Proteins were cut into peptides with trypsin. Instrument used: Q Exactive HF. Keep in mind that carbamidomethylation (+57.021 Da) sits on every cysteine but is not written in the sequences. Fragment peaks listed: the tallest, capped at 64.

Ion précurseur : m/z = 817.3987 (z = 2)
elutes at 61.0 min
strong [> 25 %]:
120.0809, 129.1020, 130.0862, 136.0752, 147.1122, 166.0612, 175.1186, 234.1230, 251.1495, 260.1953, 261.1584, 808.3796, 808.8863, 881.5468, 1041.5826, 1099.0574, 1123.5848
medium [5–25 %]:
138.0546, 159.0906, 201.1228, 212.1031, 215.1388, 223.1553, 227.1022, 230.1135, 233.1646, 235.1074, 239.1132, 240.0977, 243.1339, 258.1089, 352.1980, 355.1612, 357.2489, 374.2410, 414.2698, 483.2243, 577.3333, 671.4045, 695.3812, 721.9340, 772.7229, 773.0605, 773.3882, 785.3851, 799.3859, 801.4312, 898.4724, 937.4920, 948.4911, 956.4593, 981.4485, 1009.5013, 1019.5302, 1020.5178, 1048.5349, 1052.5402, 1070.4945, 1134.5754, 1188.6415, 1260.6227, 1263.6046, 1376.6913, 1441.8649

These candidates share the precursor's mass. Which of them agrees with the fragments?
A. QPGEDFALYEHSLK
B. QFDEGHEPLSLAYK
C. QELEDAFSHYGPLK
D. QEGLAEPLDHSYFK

Choose C, QELEDAFSHYGPLK. In terms of matched b and y ions, the counts are 2 for A, 1 for B, 12 for C and 3 for D.

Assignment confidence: very strong
Fragment annotation:
- y1, 147.1122
- y2, 260.1953
- y3, 357.2489
- y4, 414.2698
- y5, 577.3333
- y7, 801.4312
- y8, 948.4911
- y9, 1019.5302
- y10, 1134.5754
- y11, 1263.6046
- y12, 1376.6913
- b2, 258.1089
- y1-18, 129.1020
- y1-17, 130.0862
- b2-18, 240.0977
- a2, 230.1135
- parent-18^2+, 808.3796
- parent-17^2+, 808.8863
- Imm-F, 120.0809
- Imm-Y, 136.0752